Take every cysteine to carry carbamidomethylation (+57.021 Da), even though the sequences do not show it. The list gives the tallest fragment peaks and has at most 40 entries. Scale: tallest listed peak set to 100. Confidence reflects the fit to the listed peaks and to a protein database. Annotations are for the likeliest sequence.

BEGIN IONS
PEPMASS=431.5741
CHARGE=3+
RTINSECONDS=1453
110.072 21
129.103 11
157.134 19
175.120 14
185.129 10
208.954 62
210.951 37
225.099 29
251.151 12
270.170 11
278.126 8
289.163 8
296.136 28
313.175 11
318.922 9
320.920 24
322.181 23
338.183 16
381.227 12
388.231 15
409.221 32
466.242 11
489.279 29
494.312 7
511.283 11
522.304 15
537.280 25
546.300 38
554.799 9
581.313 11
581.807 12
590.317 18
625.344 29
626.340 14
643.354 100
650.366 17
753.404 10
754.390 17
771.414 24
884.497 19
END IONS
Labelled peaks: y1 = 175.120; y2 = 289.163; y3 = 388.231; y4 = 489.279; y5 = 546.300; y6 = 643.354; y6++ = 322.181; y7 = 771.414; y8 = 884.497; y9++ = 511.283; y10++ = 554.799; y11++ = 590.317; b2 = 185.129; b4 = 409.221; b5 = 522.304; b6 = 650.366; y6-H2O = 625.344; y6-H2O++ = 313.175; y7-H2O = 753.404; y7-NH3 = 754.390; y11-H2O++ = 581.313; y11-NH3++ = 581.807; a2 = 157.134; a4 = 381.227; a5 = 494.312; int(SH) = 225.099; int(HI) = 251.151; int(ASH-H2O) = 278.126; int(ASH) = 296.136; int(SHI) = 338.183; int(SHIQ) = 466.242; immonium H = 110.072
Proposed sequence: LASHIQPGTVNR 99%
PTMs: none; Theoretical neutral mass: 1291.6997 Da; Error: +0.6 ppm; Precursor neutral mass: 1291.700 Da; Order not shown by the fragments: none

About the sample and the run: The sample was prepared from Homo sapiens. The peptide ions were fragmented by HCD.